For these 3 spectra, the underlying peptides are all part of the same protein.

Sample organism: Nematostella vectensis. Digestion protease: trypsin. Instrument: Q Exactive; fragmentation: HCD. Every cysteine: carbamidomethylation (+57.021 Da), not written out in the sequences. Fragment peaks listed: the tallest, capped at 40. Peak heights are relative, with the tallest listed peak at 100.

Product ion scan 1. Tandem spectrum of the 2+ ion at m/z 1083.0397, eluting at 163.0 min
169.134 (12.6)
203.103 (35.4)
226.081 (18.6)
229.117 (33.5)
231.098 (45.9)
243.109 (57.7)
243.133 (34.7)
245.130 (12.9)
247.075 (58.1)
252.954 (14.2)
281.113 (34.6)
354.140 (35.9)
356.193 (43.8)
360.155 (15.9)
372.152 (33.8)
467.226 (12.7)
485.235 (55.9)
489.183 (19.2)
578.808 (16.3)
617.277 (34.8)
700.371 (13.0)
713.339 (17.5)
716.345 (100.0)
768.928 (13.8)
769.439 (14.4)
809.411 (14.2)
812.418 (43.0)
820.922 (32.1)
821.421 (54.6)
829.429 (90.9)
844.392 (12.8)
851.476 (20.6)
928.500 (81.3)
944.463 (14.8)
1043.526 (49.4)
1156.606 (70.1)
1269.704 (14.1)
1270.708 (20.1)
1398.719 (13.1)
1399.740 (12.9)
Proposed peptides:
  TEEEKVIVDILENQLMDF (high, 99%)
Peak identities: 203.103 [a2], 229.117 [int. DI], 231.098 [b2], 243.109 [int. NQ], 243.133 [int. LE], 245.130 [int. LM], 247.075 [int. MD], 281.113 [y2], 354.140 [int. ENQ-H2O], 356.193 [int. NQL], 372.152 [int. ENQ], 485.235 [int. LENQ], 489.183 [b4], 578.808 [b10++], 617.277 [b5], 716.345 [b6], 820.922 [b14++], 821.421 [b14++ isotope], 829.429 [b7], 928.500 [b8], 1043.526 [b9], 1156.606 [b10]

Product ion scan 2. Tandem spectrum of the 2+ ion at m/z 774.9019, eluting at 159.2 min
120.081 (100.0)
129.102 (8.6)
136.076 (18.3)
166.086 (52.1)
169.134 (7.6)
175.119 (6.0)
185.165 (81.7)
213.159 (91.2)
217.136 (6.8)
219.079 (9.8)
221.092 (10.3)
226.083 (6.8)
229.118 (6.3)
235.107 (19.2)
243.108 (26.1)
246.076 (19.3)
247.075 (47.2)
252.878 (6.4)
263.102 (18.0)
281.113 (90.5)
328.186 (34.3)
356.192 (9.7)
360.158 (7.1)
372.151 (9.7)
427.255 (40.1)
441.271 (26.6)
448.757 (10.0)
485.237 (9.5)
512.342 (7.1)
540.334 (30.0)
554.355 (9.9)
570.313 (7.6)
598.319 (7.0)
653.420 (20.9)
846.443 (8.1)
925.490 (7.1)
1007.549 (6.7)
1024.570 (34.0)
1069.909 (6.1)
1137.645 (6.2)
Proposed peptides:
  VIVDILENQLMDF (high, 99%)
Peak identities: 120.081 [imm(F)], 166.086 [y1], 185.165 [a2], 213.159 [b2], 219.079 [int. MD-CO], 229.118 [int. DI], 243.108 [int. NQ], 247.075 [int. MD], 263.102 [y2-H2O], 281.113 [y2], 328.186 [int. IVD], 356.192 [int. NQL], 360.158 [int. LMD], 372.151 [int. ENQ], 427.255 [b4], 441.271 [int. IVDI], 485.237 [int. LENQ], 512.342 [a5], 540.334 [b5], 653.420 [b6], 1007.549 [b9-NH3], 1024.570 [b9], 1137.645 [b10]

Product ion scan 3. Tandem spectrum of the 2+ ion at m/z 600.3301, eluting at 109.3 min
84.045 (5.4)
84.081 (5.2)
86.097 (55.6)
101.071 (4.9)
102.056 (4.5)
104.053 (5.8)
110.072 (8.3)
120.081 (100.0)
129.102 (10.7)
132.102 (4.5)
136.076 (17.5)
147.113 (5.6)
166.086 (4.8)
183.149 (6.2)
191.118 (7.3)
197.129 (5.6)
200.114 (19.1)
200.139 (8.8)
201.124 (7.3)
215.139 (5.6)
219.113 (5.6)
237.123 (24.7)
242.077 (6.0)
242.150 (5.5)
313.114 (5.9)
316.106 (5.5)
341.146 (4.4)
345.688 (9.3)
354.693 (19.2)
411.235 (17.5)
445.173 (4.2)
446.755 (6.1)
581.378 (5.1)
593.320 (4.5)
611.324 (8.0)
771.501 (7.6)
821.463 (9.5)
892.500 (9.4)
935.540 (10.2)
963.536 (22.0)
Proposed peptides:
  [+43.0058]-RPINSPIAAFA (fairly high, 85%)
Peak identities: 86.097 [imm(L/I)], 120.081 [imm(F)], 200.114 [b1], 219.113 [y2-H2O], 237.123 [y2], 345.688 [b6-H2O++], 354.693 [b6++], 411.235 [b7++], 446.755 [b8++], 593.320 [b5-H2O], 611.324 [b5], 821.463 [b7], 892.500 [b8], 935.540 [a9], 963.536 [b9]

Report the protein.
glutathione transferase (NEMVEDRAFT_v1g184426, A7S183).

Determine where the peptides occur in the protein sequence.
TEEEKVIVDILENQLMDF (88-105), VIVDILENQLMDF (93-105), RPINSPIAAFA (205-215).

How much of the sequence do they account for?
The peptides cover 29 of the 215 residues, i.e. 13%.